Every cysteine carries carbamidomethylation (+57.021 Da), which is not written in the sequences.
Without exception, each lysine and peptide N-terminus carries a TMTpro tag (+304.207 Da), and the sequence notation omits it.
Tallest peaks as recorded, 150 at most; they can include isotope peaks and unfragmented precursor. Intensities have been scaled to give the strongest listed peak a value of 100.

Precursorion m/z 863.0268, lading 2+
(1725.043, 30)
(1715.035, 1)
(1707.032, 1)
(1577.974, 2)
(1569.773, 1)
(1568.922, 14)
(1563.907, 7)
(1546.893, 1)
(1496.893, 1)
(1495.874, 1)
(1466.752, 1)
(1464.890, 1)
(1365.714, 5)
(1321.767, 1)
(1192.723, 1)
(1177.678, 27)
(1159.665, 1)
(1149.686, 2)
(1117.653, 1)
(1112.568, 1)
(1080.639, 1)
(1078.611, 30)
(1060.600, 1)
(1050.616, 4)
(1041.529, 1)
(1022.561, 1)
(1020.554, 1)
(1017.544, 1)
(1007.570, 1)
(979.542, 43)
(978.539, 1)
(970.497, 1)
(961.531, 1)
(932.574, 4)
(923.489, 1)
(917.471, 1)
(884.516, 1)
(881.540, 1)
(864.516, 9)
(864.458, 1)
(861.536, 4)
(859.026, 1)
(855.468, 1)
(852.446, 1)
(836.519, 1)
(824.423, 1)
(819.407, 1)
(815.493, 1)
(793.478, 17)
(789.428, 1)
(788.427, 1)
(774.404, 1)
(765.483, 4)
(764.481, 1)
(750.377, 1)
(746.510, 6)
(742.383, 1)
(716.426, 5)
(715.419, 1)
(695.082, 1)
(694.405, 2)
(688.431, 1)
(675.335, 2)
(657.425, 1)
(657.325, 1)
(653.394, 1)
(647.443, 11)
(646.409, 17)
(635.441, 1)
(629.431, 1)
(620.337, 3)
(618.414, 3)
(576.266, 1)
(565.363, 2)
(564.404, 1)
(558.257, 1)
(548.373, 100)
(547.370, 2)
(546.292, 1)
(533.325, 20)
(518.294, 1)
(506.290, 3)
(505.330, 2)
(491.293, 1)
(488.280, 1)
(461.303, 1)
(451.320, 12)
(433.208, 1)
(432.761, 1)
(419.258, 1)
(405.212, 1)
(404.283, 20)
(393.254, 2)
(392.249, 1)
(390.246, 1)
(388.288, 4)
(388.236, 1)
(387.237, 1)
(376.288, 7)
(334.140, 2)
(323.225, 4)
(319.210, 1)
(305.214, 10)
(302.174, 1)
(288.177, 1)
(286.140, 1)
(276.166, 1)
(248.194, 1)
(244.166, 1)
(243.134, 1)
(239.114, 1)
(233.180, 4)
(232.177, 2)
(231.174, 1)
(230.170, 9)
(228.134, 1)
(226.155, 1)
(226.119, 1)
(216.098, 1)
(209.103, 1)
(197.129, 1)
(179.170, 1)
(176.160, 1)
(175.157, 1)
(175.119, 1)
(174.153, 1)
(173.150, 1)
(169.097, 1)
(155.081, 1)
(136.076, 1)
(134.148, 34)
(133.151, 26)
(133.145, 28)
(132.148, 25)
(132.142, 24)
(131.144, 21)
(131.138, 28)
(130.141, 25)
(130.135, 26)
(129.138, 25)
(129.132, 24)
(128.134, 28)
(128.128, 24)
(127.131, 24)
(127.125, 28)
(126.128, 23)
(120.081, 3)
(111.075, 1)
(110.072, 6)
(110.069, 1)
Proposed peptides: {"VELFADVVPK": 0.99}
Molecular formula: C69[13C]14H135N13[15N]4O21 | Backbone bonds with an ion: 8 of 9 | Organism: Python bivittatus | Observed mass: 1724.039 Da
Fragment annotation: immonium F = 120.08, tag reporter = 126.13, tag reporter = 127.13, tag reporter = 127.13, tag reporter = 128.13, tag reporter = 128.13, tag reporter = 129.13, tag reporter = 129.14, tag reporter = 130.14, tag reporter = 130.14, tag reporter = 131.14, tag reporter = 131.14, tag reporter = 132.14, tag reporter = 132.15, tag reporter = 133.15, tag reporter = 133.15, tag reporter = 134.15, VP internal = 197.13, EL internal = 243.13, ADV internal = 286.14, tag ion = 305.21, FAD internal = 334.14, a1 = 376.29, b1 = 404.28, FADV internal = 433.21, y1 = 451.32, a2 = 505.33, b2 = 533.33, y2 = 548.37, a3 = 618.41, y3-H2O = 629.43, b3 = 646.41, y3 = 647.44, y4 = 746.51, a4 = 765.48, b4 = 793.48, y6 = 932.57, b6-H2O = 961.53, b6 = 979.54, a7 = 1050.62, b7-H2O = 1060.60, b7 = 1078.61, a8 = 1149.69, b8-H2O = 1159.67, b8 = 1177.68, y8 = 1192.72, y9 = 1321.77, precursor = 1725.04

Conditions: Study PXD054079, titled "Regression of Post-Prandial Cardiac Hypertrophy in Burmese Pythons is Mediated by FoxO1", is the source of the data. Organism(s): Python bivittatus. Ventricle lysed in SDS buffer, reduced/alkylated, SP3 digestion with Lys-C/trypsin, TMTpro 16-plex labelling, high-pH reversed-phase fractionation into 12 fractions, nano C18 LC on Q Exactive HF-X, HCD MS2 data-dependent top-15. Recorded for this sample: material: heart ventricle tissue; mixed: pooled feeding timepoints (TMT multiplex). Digest: trypsin. The instrument used was Q Exactive HF-X. Fragment m/z values are singly charged equivalents where a charge could be assigned, and as recorded otherwise.